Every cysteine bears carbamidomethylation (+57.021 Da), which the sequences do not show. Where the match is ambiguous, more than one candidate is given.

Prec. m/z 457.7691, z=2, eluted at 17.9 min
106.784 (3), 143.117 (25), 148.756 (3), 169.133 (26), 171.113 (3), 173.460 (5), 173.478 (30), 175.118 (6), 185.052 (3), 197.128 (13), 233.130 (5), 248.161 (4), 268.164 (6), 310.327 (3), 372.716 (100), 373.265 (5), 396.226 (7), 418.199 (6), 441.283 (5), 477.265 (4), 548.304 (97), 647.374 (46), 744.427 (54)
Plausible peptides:
* GIPVAQTTK, probability 0.99
Chemical formula: C40H71N11O13
Explained intensity: 84%
Bonds covered: 5 of 8
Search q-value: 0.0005
From protein: Argininosuccinate synthase (arg12, B6K771)
Residues: 170-178
Taxon: Schizosaccharomyces japonicus
Order taken from the database: G1-I2, Q6-T7, T8-K9
Peak identities:
106.784 3 unknown
143.117 25 a2
148.756 3 unknown
169.133 26 int PV-CO
171.113 3 b2
173.460 5 unknown
173.478 30 unknown
175.118 6 unknown
185.052 3 unknown
197.128 13 int PV
233.130 5 unknown
248.161 4 y2
268.164 6 b3
310.327 3 unknown
372.716 100 y7^2+
373.265 5 unknown
396.226 7 int PVAQ
418.199 6 unknown
441.283 5 unknown
477.265 4 y4
548.304 97 y5
647.374 46 y6
744.427 54 y7

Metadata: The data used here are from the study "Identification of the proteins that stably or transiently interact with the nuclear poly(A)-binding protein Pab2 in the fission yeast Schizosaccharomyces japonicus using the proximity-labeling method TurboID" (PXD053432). Sample origin: Schizosaccharomyces japonicus. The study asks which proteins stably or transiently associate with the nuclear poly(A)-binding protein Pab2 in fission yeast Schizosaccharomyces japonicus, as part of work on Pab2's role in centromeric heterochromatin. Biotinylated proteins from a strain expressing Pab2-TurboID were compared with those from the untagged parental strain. Recorded for this sample: material: vegetative cells; genotype: parental strain (untagged); treatment: no bait (parental control); extract: streptavidin enrichment of biotinylated proteins. Proteins were cut into peptides with trypsin. Instrument and fragmentation method: Orbitrap Fusion, HCD.